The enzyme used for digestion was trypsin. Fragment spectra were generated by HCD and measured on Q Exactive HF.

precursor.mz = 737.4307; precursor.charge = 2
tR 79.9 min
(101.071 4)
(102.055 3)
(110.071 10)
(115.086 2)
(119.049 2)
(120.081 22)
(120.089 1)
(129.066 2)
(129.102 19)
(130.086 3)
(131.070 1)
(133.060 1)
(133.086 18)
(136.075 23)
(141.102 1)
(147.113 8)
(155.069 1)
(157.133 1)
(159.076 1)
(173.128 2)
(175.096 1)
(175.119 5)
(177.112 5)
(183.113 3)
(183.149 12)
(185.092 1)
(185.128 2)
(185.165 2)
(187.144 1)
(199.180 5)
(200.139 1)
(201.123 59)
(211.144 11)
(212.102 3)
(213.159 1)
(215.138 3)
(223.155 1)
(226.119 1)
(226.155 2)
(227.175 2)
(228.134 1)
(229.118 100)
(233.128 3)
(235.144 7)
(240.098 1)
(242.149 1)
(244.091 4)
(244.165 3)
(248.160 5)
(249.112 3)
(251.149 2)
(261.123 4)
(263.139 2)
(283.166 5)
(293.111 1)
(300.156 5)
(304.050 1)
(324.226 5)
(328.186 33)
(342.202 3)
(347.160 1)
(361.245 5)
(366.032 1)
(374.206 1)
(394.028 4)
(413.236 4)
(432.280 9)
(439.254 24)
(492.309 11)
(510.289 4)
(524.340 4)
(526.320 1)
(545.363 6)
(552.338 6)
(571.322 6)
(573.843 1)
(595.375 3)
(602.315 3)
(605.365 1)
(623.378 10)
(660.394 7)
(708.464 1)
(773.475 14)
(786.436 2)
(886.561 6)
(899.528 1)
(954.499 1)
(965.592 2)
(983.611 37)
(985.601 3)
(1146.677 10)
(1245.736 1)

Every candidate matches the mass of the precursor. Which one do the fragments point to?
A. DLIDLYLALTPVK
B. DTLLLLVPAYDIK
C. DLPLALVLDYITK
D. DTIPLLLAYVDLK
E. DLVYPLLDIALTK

DLVYPLLDIALTK, labeled E. The counts of b and y ions that match are 5 for A, 1 for B, 8 for C, 1 for D and 16 for E.

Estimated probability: 0.99
Identified fragments: y1+ +K 147.113 | y2+ +T 248.160 | y3+ +L 361.245 | y4+ +A 432.280 | y5+ +I 545.363 | y6+ +D 660.394 | y7+ +L 773.475 | y8+ +L 886.561 | y9+ +P 983.611 | y9++ 492.309 | y10+ +Y 1146.677 | y10++ 573.843 | y11+ +V 1245.736 | y11++ 623.378 | b2+ +DL 229.118 | b3+ +V 328.186 | y1-H2O+ 129.102 | y1-NH3+ 130.086 | y9-H2O+ 965.592 | a2+ 201.123 | int. IA-CO 157.133 | int. PL-CO 183.149 | int. IA 185.128 | int. LV-CO 185.165 | int. LT-CO 187.144 | int. LL-CO 199.180 | int. PL 211.144 | int. LV 213.159 | int. LT 215.138 | int. LL 227.175 | int. YP-CO 233.128 | int. VY-CO 235.144 | int. YP 261.123 | int. VY 263.139 | int. DIA 300.156 | int. PLL 324.226 | int. LLD 342.202 | int. YPL 374.206 | int. LDIA 413.236 | int. PLLD 439.254 | int. PLLDI 552.338 | immonium Y 136.075